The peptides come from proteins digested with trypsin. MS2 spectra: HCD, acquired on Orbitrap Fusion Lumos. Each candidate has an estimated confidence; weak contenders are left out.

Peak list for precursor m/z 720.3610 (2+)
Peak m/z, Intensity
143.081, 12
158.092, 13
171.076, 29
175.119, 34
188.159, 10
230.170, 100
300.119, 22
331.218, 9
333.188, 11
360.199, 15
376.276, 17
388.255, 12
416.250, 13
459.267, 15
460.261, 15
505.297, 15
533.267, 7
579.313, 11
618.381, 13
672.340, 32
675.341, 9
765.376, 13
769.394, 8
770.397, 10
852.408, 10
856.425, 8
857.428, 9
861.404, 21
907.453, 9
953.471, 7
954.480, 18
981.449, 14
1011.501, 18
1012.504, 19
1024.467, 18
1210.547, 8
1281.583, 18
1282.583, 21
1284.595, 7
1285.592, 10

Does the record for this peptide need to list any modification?
Yes, modified as follows: a TMT 6/10/11-plex tag on the N-terminus and carbamidomethylation on C5.

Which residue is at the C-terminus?
The residue is arginine (R).

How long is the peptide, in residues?
The peptide is 11 residues long.

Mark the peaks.
175.119 y_1, 333.188 y_3, 533.267 y_5, 505.297 b_3, 618.381 b_4, 907.453 b_6, 158.092 y_1-NH3, 416.250 b_2-H2O, 230.170 whole tag

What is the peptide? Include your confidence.
[TMT6plex]-FGALC[Carbamidomethyl]EAETGR
Probability: 99%
Runners-up: none

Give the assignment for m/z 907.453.
The annotation at m/z 907.453 is b_6, which stands for the first 6 residues (FGALCE), charge 1+.

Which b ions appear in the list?
b3, b4 and b6.

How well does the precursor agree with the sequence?
Theoretical m/z = 720.3612, thus error = -0.2 ppm.

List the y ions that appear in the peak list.
y1, y3 and y5.